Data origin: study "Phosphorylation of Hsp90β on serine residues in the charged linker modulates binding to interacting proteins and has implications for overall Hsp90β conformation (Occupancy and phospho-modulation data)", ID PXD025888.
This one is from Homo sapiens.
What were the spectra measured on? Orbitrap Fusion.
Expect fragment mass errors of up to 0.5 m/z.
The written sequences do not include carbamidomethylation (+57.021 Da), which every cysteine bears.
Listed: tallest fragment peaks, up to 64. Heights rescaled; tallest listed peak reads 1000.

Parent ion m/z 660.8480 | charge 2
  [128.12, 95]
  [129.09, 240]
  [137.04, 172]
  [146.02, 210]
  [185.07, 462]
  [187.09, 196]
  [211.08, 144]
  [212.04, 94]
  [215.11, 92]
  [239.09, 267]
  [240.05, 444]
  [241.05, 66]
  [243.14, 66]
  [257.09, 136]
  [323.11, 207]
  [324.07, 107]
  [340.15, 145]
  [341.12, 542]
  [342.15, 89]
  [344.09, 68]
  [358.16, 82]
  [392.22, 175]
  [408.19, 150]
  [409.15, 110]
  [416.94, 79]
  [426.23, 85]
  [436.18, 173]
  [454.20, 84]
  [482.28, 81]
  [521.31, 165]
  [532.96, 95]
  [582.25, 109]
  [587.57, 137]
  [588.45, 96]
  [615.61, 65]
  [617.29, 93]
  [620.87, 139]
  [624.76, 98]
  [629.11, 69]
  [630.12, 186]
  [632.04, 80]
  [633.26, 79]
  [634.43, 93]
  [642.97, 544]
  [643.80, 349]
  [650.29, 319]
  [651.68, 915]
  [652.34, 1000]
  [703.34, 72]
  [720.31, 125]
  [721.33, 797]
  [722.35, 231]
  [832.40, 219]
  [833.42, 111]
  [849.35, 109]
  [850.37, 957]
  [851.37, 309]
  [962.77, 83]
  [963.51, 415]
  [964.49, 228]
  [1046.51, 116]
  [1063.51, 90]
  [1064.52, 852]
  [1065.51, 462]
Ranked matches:
1. QQTLEAEEAK(+8.01)R(+10.01) (prob. 0.99)
Modified residues: a heavy SILAC label on K10 and a heavy SILAC label on R11 | Molecular formula: C41[13C]12H91N11[15N]6O21 | Theoretical neutral mass: 1319.6800 Da | Mass error: +1.1 ppm | Explained intensity: 60% | Protein match: Drebrin (DBN1, Q16643) | Protein's organism: Homo sapiens | Observed mass: 1319.681 Da | Residues whose order the peaks leave open: A9-K10
Peak identities: 185.07: y(1); 392.22: y(3); 521.31: y(4); 650.29: y(5); 721.33: y(6); 850.37: y(7); 963.51: y(8); 482.28: y(8)^2+; 1064.52: y(9); 532.96: y(9)^2+; 257.09: b(2); 358.16: b(3); 703.34: y(6)-H2O; 832.40: y(7)-H2O; 1046.51: y(9)-H2O; 239.09: b(2)-H2O; 240.05: b(2)-NH3; 340.15: b(3)-H2O; 341.12: b(3)-NH3; 454.20: b(4)-NH3; 582.25: b(5)-H2O; 651.68: parent-H2O^2+; 722.35: y(6) 13C; 833.42: y(7)-H2O 13C; 851.37: y(7) 13C; 964.49: y(8) 13C; 1065.51: y(9) 13C